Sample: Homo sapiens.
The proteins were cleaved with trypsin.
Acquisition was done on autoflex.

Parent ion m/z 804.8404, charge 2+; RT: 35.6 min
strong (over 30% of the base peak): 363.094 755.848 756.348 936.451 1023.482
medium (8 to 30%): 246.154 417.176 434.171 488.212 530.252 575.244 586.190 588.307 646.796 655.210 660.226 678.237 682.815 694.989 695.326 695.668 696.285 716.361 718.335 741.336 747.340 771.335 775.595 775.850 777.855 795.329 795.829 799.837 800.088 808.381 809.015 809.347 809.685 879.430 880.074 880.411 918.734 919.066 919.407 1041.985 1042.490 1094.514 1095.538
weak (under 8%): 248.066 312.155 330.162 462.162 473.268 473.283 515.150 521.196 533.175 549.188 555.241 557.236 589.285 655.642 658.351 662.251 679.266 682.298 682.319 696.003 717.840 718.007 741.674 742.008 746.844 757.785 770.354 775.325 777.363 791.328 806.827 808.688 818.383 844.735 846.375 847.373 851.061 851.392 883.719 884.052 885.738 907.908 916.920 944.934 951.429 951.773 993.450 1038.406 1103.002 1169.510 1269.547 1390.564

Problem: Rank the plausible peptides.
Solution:
1. FAS(ph)EASGYQDNIAR 99%

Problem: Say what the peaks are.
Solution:
m/z 246.154: y(2)+
m/z 417.176: b(4)-H3PO4+
m/z 473.283: y(4)+
m/z 488.212: b(5)-H3PO4+
m/z 515.150: b(4)+
m/z 521.196: YQDN internal
m/z 575.244: b(6)-H3PO4+
m/z 586.190: b(5)+
m/z 588.307: y(5)+
m/z 646.796: y(12)-H3PO4++
m/z 655.210: b(6)-H2O+
m/z 682.319: y(13)-H3PO4++
m/z 716.361: y(6)+
m/z 755.848: prec-H3PO4++
m/z 756.348: prec-H3PO4++ M+1
m/z 795.329: b(8)-H3PO4+
m/z 795.829: prec-H2O++
m/z 879.430: y(7)+
m/z 936.451: y(8)+
m/z 1023.482: y(9)+
m/z 1038.406: b(10)-H3PO4+
m/z 1094.514: y(10)+
m/z 1390.564: y(12)+

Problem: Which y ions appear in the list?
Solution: y2, y4, y5, y6, y7, y8, y9, y10 and y12.

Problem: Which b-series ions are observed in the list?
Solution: b4 and b5.

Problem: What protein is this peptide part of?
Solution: Desmin (DES, P17661), residues 356 to 369.